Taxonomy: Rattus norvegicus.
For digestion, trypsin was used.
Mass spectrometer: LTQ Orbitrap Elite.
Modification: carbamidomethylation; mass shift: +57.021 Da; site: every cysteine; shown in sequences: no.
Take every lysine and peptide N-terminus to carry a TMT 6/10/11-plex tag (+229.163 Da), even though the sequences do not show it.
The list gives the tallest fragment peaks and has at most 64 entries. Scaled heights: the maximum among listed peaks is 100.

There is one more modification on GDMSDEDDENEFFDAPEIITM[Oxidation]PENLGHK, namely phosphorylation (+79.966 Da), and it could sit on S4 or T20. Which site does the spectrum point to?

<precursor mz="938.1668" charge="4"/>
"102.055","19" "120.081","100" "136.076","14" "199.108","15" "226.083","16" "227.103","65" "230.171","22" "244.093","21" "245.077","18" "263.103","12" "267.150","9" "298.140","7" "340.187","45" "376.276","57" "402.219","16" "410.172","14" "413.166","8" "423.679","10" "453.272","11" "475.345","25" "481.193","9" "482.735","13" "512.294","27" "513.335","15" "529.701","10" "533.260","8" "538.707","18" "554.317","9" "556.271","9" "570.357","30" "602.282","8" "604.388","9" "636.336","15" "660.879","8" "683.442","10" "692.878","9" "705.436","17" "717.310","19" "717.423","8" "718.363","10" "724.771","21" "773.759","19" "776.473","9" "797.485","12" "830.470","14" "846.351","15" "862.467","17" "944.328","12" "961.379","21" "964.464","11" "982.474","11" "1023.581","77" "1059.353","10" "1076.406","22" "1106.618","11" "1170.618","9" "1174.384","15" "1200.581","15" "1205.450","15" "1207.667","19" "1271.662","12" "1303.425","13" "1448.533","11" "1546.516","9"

The observation of y9++ at 636.336, y13++ at 862.467 and b8 at 1174.384 is consistent with S4 and inconsistent with T20. Localized to S4: GDMS[Phospho]DEDDENEFFDAPEIITM[Oxidation]PENLGHK.

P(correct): 0.99
Identified fragments:
* 102.055 = immonium E
* 120.081 = immonium F
* 199.108 = PE-CO internal
* 226.083 = EN-H2O internal
* 227.103 = PE internal
* 230.171 = whole tag
* 244.093 = EN internal
* 245.077 = DE internal
* 263.103 = FD internal
* 298.140 = APE internal
* 340.187 = PEI internal
* 376.276 = y1
* 402.219 = b2
* 410.172 = FFD internal
* 413.166 = DAPE internal
* 453.272 = PEII internal
* 512.294 = y7++
* 513.335 = y2
* 533.260 = b3
* 554.317 = PEIIT internal
* 570.357 = y3
* 602.282 = b4-H3PO4
* 636.336 = y9++
* 660.879 = y10-CH4SO++
* 683.442 = y4
* 692.878 = y10++
* 717.310 = b5-H3PO4
* 797.485 = y5
* 830.470 = y13-CH4SO++
* 846.351 = b6-H3PO4
* 862.467 = y13++
* 944.328 = b6
* 961.379 = b7-H3PO4
* 1023.581 = y7
* 1059.353 = b7
* 1076.406 = b8-H3PO4
* 1106.618 = y8-CH4SO
* 1170.618 = y8
* 1174.384 = b8
* 1205.450 = b9-H3PO4
* 1207.667 = y9-CH4SO
* 1271.662 = y9
* 1303.425 = b9
* 1448.533 = b11-H3PO4
* 1546.516 = b11